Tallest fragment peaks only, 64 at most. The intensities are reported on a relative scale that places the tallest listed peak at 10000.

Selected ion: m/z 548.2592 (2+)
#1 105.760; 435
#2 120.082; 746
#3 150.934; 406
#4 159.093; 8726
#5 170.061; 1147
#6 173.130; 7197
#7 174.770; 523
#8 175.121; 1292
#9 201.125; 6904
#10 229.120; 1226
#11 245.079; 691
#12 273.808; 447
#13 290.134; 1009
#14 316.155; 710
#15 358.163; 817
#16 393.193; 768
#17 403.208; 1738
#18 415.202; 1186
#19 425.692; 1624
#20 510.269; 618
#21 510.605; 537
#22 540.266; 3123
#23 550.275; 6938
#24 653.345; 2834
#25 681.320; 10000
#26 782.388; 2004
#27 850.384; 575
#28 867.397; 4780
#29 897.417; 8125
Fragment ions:
120.082 imm F
159.093 imm W
175.121 y1
201.125 a2
229.120 b2
403.208 y3
415.202 b3
425.692 y6-17(2+)
550.275 y4
681.320 y5
867.397 y6
Putative peptide: DLWMFNNR
Assignment confidence: high
Mods: none | Formula: C49H70N14O13S | Matched intensity: 59% | Bond coverage: 5 of 7 | Measured neutral mass: 1094.504 Da | Stretches of unproven order: D1-L2

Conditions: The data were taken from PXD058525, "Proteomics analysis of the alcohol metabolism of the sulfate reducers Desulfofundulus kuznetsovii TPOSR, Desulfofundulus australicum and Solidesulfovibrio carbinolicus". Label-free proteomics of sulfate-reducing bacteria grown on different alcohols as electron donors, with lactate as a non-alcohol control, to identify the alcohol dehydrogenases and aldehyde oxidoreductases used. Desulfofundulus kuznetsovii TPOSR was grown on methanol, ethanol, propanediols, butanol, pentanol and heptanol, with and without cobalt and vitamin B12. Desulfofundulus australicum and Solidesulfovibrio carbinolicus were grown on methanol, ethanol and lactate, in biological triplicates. Recorded for this sample: material: cells; genotype: wild type; treatment: electron donor: ethanol; dose: 20 mM; medium: sulfate basal medium with cobalt and vitamin B12; time: mid-exponential phase. Protease: trypsin. Fragmentation by HCD; spectra measured on Orbitrap Exploris 480.